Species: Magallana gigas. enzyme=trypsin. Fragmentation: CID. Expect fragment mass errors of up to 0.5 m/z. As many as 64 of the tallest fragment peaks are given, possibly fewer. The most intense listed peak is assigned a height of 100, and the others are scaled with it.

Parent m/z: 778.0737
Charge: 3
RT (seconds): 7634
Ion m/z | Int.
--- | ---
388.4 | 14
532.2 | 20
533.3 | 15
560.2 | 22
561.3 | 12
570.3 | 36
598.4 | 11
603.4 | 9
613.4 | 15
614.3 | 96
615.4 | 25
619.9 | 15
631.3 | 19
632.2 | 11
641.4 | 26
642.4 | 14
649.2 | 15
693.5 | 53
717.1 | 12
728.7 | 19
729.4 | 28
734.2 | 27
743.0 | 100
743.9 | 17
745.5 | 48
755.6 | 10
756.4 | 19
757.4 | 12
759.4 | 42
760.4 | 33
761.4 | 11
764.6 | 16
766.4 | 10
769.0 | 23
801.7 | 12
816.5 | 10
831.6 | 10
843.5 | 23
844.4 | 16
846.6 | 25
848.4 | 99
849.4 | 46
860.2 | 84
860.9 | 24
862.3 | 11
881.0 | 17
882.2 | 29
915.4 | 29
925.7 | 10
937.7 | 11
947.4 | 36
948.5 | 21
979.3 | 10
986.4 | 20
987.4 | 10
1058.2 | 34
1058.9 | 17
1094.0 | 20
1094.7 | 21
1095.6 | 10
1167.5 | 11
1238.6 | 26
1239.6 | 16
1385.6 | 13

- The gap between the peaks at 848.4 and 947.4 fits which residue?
  The gap equals 99.0 and corresponds to valine (V), which has a residue mass of 99.1.

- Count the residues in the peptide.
  Residues: 23.

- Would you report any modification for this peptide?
  The answer is no.

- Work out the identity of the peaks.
  388.4 (y4), 614.3 (y6), 848.4 (y8), 947.4 (y9), 1094.7 (y10), 717.1 (y14^2), 745.5 (y15^2), 846.6 (y17^2), 882.2 (y18^2), 570.3 (b5), 641.4 (b6), 756.4 (b7), 843.5 (b8), 1167.5 (b12), 1238.6 (b13), 619.9 (b13^2), 1385.6 (b14), 693.5 (b14^2), 743.0 (b15^2), 860.2 (b17^2), 1058.2 (b21^2), 1094.0 (b22^2), 759.4 (y7-18), 613.4 (a6), 615.4 (y6 isotope), 642.4 (b6 isotope), 757.4 (b7 isotope), 844.4 (b8 isotope), 849.4 (y8 isotope), 948.5 (y9 isotope), 1095.6 (y10 isotope), 1239.6 (b13 isotope)

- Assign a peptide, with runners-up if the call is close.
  {"LVEEVADSGPGLAFVAYPEGIAK": "99%"}

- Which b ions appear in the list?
  b5, b6, b7, b8, b12, b13, b14, b15, b17, b21 and b22.